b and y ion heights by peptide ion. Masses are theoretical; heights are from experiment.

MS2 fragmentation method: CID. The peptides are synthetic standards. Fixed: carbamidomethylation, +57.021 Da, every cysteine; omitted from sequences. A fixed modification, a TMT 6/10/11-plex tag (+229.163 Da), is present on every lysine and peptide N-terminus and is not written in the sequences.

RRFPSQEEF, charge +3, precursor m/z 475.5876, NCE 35
166.086	157	y1
271.690	43	b2^2
345.224	257	b3^2
386.271	29	b1
393.750	71	b4^2
424.171	29	y3
437.266	71	b5^2
501.296	128	b6^2
552.230	128	y4
565.817	400	b7^2
630.338	999	b8^2
639.262	86	y5
736.315	29	y6

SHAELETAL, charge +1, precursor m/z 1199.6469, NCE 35
454.261	110	b2
525.298	150	b3
654.341	500	b4
767.425	470	b5
883.452	90	y8
896.468	999	b6
997.515	509	b7
1068.552	929	b8

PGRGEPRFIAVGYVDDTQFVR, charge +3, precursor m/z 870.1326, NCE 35
274.187	10	y2
327.223	30	b1
363.708	20	b5^2
421.256	30	y3
490.246	20	y8^2
540.346	20	b3
549.314	50	y4
563.820	100	b8^2
571.777	20	y9^2
597.367	120	b4
600.288	20	y10^2
620.362	100	b9^2
649.822	30	y11^2
650.362	959	y5
655.880	280	b10^2
685.341	30	y12^2
705.414	160	b11^2
726.410	40	b5
733.925	190	b12^2
741.883	30	y13^2
765.389	619	y6
815.417	210	y14^2
823.462	50	b6
880.416	110	y7
893.468	20	y15^2
922.504	999	b15^2
941.994	30	y16^2
979.484	769	y8
1006.515	20	y17^2
1030.542	130	b17^2
1094.571	170	b18^2
1113.077	130	y19^2
1126.632	20	b8
1141.587	10	y20^2
1142.548	120	y9
1168.105	160	b19^2
1199.569	370	y10
1217.640	300	b20^2
1298.638	120	y11
1310.753	20	b10
1369.675	110	y12
1466.843	10	b12
1482.759	30	y13
1728.975	40	b14

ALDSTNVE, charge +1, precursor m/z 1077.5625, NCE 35
414.291	80	b2
529.318	589	b3
616.350	110	b4
717.398	150	b5
777.362	10	y7
831.441	679	b6
930.509	999	b7

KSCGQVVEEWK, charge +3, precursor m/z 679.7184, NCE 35
337.734	20	b2^2
376.276	270	y1
417.749	40	b3^2
446.260	60	b4^2
460.258	10	y5^2
510.289	729	b5^2
559.823	999	b6^2
562.355	480	y2
573.821	20	y7^2
587.428	40	b1
609.357	799	b7^2
674.460	310	b2
691.398	270	y3
725.864	30	y10^2
738.400	769	b9^2
820.440	480	y4
831.440	170	b10^2
834.491	20	b3
891.512	30	b4
919.509	300	y5
1018.577	100	y6
1019.571	80	b5
1118.639	20	b6
1203.657	50	y8
1217.708	30	b7
1346.750	20	b8
1475.793	20	b9

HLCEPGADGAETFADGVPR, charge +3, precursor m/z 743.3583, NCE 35
272.172	220	y2
367.229	40	b1
371.240	20	y3
385.197	40	b4^2
428.262	140	y4
431.725	20	y8^2
433.723	20	b5^2
462.234	80	b6^2
480.313	40	b2
497.753	150	b7^2
531.764	20	y10^2
543.289	180	y5
555.266	210	b8^2
583.777	260	b9^2
614.326	380	y6
619.295	659	b10^2
640.344	60	b3
653.307	40	y13^2
683.817	559	b11^2
730.344	230	y15^2
761.394	270	y7
769.386	310	b4
794.866	30	y16^2
807.875	120	b13^2
843.393	230	b14^2
862.442	410	y8
866.439	10	b5
874.881	20	y17^2
900.907	190	b15^2
923.461	30	b6
929.417	140	b16^2
931.423	20	y18^2
978.952	999	b17^2
991.484	230	y9
994.498	70	b7
1027.478	30	b18^2
1062.521	30	y10
1109.525	50	b8
1119.543	90	y11
1166.546	10	b9
1234.570	50	y12
1237.583	30	b10
1366.626	10	b11
1459.681	10	y15

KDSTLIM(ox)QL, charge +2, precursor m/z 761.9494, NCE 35
407.196	105	y3
445.771	53	b4^2
502.313	210	b5^2
558.855	631	b6^2
587.428	53	b1
632.373	421	b7^2
633.364	210	y5
696.402	999	b8^2
702.455	421	b2
821.444	53	y7
890.535	53	b4
1003.619	210	b5
1116.703	421	b6
1263.738	105	b7

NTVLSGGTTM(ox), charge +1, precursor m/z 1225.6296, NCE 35
344.213	20	b1
368.149	10	y3
445.261	180	b2
482.192	20	y5
544.329	480	b3
569.224	20	y6
657.413	809	b4
682.308	50	y7
744.445	629	b5
781.376	30	y8
801.467	280	b6
858.488	360	b7
882.424	30	y9
959.536	799	b8
1060.584	999	b9

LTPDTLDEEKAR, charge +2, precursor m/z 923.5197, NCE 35
343.254	290	b1
444.302	420	b2
541.355	10	b3
595.833	140	y8^2
603.414	220	y3
653.346	20	y9^2
656.382	829	b4
701.872	80	y10^2
732.457	240	y4
752.396	170	y11^2
757.429	60	b5
800.945	40	b10^2
836.464	190	b11^2
861.499	999	y5
870.513	70	b6
976.526	110	y6
985.540	749	b7
1089.610	70	y7
1114.583	140	b8
1190.658	909	y8
1243.625	120	b9
1305.685	50	y9
1402.738	689	y10
1503.785	260	y11
1600.883	20	b10
1671.921	90	b11

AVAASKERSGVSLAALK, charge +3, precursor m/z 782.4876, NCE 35
301.207	270	b1
372.763	54	y5^2
376.276	918	y1
400.276	351	b2
416.279	27	y6^2
465.813	27	y7^2
471.313	162	b3
489.360	243	y2
493.824	54	b6^2
494.324	54	y8^2
542.350	243	b4
558.345	108	b7^2
560.397	297	y3
615.890	621	y10^2
629.382	135	b5
631.434	621	y4
636.395	351	b8^2
679.911	54	b9^2
680.411	162	y11^2
708.422	243	b10^2
744.518	378	y5
757.956	324	b11^2
801.472	216	b12^2
831.550	297	y6
858.014	432	b13^2
859.040	405	y12^2
893.533	675	b14^2
902.556	378	y13^2
929.052	648	b15^2
930.619	189	y7
938.075	405	y14^2
973.594	999	y15^2
985.594	756	b16^2
986.640	324	b6
987.640	189	y8
1023.128	999	y16^2
1074.672	297	y9
1115.682	216	b7
1230.773	81	y10

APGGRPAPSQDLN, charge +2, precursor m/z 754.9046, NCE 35
301.207	150	b1
510.793	10	b9^2
574.822	40	b10^2
604.805	20	y12^2
632.336	999	b11^2
668.404	50	b5
673.315	40	y6
688.878	150	b12^2
836.494	30	b7
841.405	40	y8
1208.602	300	y12
1263.664	10	b11

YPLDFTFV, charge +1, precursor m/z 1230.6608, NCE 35
393.234	150	b1
490.286	20	b2
603.370	80	b3
718.397	999	b4
838.435	270	y7
865.466	290	b5
966.513	390	b6
1113.582	410	b7

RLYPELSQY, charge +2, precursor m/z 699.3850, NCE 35
310.140	30	y2
380.239	50	b4^2
386.271	60	b1
397.172	20	y3
444.761	280	b5^2
499.355	40	b2
501.303	140	b6^2
510.256	30	y4
544.819	200	b7^2
608.848	999	b8^2
662.419	350	b3
736.351	200	y6
888.514	200	b5
899.415	50	y7
1001.598	240	b6
1088.630	170	b7
1216.689	50	b8